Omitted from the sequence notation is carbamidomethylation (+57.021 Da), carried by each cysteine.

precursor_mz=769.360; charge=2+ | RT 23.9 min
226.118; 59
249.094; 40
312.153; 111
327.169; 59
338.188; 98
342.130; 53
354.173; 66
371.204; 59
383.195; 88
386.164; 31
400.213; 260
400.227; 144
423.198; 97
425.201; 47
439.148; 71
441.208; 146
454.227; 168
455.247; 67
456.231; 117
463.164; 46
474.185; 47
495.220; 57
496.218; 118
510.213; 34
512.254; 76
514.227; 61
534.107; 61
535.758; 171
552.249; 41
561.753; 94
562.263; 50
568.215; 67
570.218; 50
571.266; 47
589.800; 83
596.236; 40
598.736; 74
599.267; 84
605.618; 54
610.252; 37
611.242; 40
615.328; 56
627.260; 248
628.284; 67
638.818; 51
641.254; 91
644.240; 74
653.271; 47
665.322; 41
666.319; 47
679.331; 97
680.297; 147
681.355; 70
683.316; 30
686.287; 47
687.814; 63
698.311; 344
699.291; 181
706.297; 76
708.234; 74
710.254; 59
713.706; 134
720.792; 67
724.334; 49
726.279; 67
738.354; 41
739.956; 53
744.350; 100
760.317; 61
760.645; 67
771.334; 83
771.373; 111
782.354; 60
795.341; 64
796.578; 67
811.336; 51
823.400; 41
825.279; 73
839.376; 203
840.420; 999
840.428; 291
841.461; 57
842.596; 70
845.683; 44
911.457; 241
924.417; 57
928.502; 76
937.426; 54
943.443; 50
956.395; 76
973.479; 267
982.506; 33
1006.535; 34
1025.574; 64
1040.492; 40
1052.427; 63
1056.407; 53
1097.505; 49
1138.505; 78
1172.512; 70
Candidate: DEPVDAAPQQSPQGV
Match confidence: firm, 99%
Monoisotopic mass: 1536.7056 Da | Bonds covered: 7 of 14 | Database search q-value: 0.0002 | Taxon: Caulobacter vibrioides
Interpreted peaks: 400.213: y4, 840.420: y8, 911.457: y9, 982.506: y10, 1097.505: y11, 342.130: b3, 627.260: b6, 698.311: b7, 795.341: b8, 1138.505: b11, 383.195: y4-17, 823.400: y8-17, 680.297: b7-18, 599.267: a6, 312.153: int(PVD), 441.208: int(PQQS), 454.227: int(PVDAA), 666.319: int(PQQSPQ)

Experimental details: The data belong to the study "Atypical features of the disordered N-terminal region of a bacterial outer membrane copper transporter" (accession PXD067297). Sample from Caulobacter vibrioides NA1000. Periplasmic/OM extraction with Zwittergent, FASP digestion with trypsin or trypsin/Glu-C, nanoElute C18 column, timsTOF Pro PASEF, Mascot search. The sample: strain: NA1000; medium: PYE. Cleaved with trypsin. Mass spectrometer: timsTOF Pro.